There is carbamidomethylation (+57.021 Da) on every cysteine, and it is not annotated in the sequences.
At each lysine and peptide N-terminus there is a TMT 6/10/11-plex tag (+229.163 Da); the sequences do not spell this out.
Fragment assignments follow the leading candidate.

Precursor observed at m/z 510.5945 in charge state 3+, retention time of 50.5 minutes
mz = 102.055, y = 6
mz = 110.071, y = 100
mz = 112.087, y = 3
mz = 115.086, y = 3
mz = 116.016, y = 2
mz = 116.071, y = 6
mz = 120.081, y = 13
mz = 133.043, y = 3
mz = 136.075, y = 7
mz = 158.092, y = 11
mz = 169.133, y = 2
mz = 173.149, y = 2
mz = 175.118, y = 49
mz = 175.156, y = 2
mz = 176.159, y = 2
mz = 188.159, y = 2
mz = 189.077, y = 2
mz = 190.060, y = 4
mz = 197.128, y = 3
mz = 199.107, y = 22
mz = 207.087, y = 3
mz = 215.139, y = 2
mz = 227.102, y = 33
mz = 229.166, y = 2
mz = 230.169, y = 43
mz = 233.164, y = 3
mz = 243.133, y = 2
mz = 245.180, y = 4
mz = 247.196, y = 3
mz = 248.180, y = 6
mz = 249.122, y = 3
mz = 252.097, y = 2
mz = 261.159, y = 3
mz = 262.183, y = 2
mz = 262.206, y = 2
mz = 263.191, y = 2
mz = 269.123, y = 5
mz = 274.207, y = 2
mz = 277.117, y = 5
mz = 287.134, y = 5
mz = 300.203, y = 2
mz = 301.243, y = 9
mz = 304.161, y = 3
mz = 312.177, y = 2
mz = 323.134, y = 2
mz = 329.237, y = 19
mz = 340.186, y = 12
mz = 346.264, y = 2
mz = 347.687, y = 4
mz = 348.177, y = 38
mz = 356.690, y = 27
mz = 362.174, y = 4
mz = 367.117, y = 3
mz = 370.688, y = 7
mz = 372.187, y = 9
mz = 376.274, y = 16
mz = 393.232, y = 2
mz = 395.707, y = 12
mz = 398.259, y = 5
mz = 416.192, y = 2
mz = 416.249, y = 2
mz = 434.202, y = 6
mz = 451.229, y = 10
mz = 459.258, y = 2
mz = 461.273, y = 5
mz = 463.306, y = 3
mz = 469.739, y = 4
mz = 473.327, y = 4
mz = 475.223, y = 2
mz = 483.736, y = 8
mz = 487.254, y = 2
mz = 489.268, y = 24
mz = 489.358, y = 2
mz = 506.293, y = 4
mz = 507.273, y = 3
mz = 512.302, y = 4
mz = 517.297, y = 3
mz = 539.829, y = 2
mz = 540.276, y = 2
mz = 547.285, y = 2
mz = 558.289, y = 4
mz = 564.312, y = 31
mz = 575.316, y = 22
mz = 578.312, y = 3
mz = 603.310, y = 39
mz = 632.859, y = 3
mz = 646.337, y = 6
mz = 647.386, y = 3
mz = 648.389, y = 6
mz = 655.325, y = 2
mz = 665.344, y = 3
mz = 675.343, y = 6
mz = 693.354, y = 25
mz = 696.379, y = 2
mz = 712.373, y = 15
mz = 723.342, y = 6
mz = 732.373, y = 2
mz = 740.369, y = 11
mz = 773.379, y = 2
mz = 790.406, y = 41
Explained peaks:
- y1, 175.118
- y2, 304.161
- y3, 451.229
- y4, 564.312
- y5, 693.354
- y6, 790.406
- y6++, 395.707
- b1, 329.237
- b2, 489.268
- b3, 603.310
- b4, 740.369
- b4++, 370.688
- b6++, 483.736
- b7++, 540.276
- y1-NH3, 158.092
- y2-NH3, 287.134
- y3-NH3, 434.202
- y4-NH3, 547.285
- y5-H2O, 675.343
- y6-NH3, 773.379
- b4-NH3, 723.342
- b4-NH3++, 362.174
- b6-NH3++, 475.223
- a1, 301.243
- a2, 461.273
- a3, 575.316
- a4, 712.373
- int. PE-CO, 199.107
- int. EL-CO, 215.139
- int. PE, 227.102
- int. LF-CO, 233.164
- int. EL, 243.133
- int. FE-CO, 249.122
- int. LF, 261.159
- int. FE, 277.117
- int. PEL, 340.186
- int. PELF, 487.254
- immonium E, 102.055
- immonium H, 110.071
- immonium R-NH3, 112.087
- immonium F, 120.081
- immonium C(cam), 133.043
- intact tag, 230.169
Best candidate: VCNHPELFER
Confidence: near certain, 99%
Modified residues: only the fixed ones | Error: -2.8 ppm | Intensity explained: 71% | Protein match: Chromatin-remodeling ATPase INO80 (Ino80, Q6ZPV2) | Protein positions: 817-826 | Organism: Mus musculus

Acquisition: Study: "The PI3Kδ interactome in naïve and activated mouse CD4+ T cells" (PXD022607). Sampled organism(s): Mus musculus. The sample: material: CD4+ T cell blasts; extract: streptavidin affinity purification; mixed: p110δ-AviTag vs control pull-down, unstimulated vs TCR-stimulated. Proteins were proteolysed with trypsin. Instrument used: Q Exactive Plus. Fragmentation used: HCD.